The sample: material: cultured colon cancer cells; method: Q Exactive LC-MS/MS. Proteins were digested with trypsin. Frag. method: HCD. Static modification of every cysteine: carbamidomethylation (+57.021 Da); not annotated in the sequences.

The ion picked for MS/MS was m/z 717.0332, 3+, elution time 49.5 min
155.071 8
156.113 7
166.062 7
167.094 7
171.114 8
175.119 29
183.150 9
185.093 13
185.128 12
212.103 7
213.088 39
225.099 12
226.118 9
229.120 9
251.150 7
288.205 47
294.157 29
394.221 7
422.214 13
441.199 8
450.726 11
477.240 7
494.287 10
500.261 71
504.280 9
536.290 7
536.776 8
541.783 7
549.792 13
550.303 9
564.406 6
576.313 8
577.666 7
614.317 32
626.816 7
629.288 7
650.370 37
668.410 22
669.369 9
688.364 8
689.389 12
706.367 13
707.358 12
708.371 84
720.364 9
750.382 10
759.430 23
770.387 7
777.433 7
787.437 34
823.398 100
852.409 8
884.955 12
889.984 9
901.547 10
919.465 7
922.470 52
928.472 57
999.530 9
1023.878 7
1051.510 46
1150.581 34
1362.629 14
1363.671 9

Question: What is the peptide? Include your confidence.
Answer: VGHSIRHPDVEVDGFSELR
Est. probability: 99%
Lower-ranked matches: none

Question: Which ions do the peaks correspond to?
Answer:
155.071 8 ?
156.113 7 ?
166.062 7 ?
167.094 7 ?
171.114 8 ?
175.119 29 y1
183.150 9 ?
185.093 13 int PD-CO
185.128 12 ?
212.103 7 ?
213.088 39 int PD
225.099 12 int HS
226.118 9 ?
229.120 9 int VE
251.150 7 ?
288.205 47 y2
294.157 29 b3
394.221 7 b7^2+
422.214 13 ?
441.199 8 int PDVE
450.726 11 ?
477.240 7 int FSEL
494.287 10 int HSIR
500.261 71 b9^2+
504.280 9 y4
536.290 7 ?
536.776 8 ?
541.783 7 ?
549.792 13 b10^2+
550.303 9 ?
564.406 6 ?
576.313 8 ?
577.666 7 ?
614.317 32 b11^2+
626.816 7 ?
629.288 7 ?
650.370 37 b6
668.410 22 ?
669.369 9 ?
688.364 8 ?
689.389 12 ?
706.367 13 ?
707.358 12 ?
708.371 84 y6
720.364 9 ?
750.382 10 ?
759.430 23 ?
770.387 7 ?
777.433 7 ?
787.437 34 b7
823.398 100 y7
852.409 8 ?
884.955 12 y15^2+
889.984 9 ?
901.547 10 ?
919.465 7 y16-H2O^2+
922.470 52 y8
928.472 57 y16^2+
999.530 9 ?
1023.878 7 ?
1051.510 46 y9
1150.581 34 y10
1362.629 14 ?
1363.671 9 ?

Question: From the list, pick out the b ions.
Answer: b3, b6, b7, b9, b10 and b11.

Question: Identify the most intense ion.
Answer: The ion observed at m/z 823.398 is y7. It represents the last 7 residues (DGFSELR), charge 1+.